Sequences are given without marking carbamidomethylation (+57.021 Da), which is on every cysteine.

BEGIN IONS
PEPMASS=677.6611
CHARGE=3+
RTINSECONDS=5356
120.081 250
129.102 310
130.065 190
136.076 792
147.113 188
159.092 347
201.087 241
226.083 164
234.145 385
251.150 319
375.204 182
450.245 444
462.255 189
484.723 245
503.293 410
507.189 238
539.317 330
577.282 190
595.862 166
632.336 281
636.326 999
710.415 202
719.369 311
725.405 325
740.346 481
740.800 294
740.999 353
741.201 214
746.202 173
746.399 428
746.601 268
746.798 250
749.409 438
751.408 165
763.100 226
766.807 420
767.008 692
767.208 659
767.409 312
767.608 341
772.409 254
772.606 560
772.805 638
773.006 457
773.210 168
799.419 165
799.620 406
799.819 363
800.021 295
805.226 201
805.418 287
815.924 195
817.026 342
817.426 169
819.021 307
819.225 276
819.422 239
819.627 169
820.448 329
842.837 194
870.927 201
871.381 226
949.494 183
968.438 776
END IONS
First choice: HLAQWIAENPMYDIDSK (confidence 99%)
Modifications: none
Chemical formula: C91H135N23O28S
Theoretical neutral mass: 2029.9568 Da
Precursor error: +2.3 ppm
Backbone bonds with an ion: 13 of 16
Source protein: Chromodomain-helicase-DNA-binding protein 7 (LOC113501251, A0A7E5WBN9)
Organism: Trichoplusia ni
Measured neutral mass: 2029.961 Da
Ions assigned:
mz,ion
636.326,b5
136.076,imm Y
968.438,y8
740.346,y6
450.245,b4
749.409,b6
234.145,y2
159.092,imm W
820.448,b7
251.150,b2
129.102,y1-H2O
484.723,y8^2
507.189,PMYD internal
871.381,y7
577.282,y5
462.255,y4
147.113,y1
949.494,b8
375.204,b6^2

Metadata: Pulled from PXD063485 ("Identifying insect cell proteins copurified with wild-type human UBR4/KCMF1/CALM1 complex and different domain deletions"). The sample was obtained from Trichoplusia ni. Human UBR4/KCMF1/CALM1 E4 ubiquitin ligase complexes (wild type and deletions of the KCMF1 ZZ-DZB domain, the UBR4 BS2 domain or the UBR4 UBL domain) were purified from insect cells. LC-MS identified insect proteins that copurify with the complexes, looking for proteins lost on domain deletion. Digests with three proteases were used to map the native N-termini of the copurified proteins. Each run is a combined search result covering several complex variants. Sample details: strain: High Five cells; material: purified recombinant human UBR4/KCMF1/CALM1 complex with copurified insect proteins; extract: HisTrap affinity and size-exclusion purification. Digestion protease: trypsin. Instrument used: Orbitrap Exploris 480. Fragmentation used: HCD.